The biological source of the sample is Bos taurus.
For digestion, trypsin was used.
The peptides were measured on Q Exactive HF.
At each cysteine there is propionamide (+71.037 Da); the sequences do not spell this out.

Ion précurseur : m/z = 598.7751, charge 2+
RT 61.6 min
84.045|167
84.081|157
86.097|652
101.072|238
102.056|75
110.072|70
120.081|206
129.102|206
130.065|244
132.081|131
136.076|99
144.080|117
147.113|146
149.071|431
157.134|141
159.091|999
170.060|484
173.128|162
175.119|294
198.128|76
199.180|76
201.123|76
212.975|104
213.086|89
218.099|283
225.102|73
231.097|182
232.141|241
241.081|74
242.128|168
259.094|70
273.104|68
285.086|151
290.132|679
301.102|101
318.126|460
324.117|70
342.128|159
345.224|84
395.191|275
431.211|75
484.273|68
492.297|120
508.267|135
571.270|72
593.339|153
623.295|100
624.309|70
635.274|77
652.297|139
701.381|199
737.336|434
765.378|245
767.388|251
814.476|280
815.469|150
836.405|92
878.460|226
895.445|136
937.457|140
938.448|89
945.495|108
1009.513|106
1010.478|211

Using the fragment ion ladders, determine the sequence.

From precursor m/z 598.7751 and charge 2+, the neutral mass comes to 1195.536 Da.

From the C-terminus, the y series, with water plus one proton (19.018) as its origin:
y1 175.119: +156.101 = R
y2 232.141: +57.022 = G
y3 345.224: +113.083 = L/I
y4 492.297: +147.073 = F
y5 593.339: +101.042 = T
y6 767.388: +174.049 = C(+71.04)
y7 895.445: +128.057 = Q
y8 1010.478: +115.033 = D
Whole peptide (MH+) minus the last y ion: 186.06 = W

The peptide comes out as WDQCTFLGR, calculated mass 1195.544 Da. The ladders do not distinguish L from I.

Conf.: high, 90%
Labelled peaks: 175.119: y1, 232.141: y2, 345.224: y3, 492.297: y4, 593.339: y5, 767.388: y6, 895.445: y7, 1010.478: y8, 84.045: imm(Q-NH3), 86.097: imm(L/I), 101.072: imm(Q), 120.081: imm(F), 159.091: imm(W)
Likely also present: WMIIQEM(ox)TK (2+), giving 147.113: y1, 318.126: b2, 431.211: b3, 652.297: y5, 765.378: y6, 878.460: y7, 1009.513: y8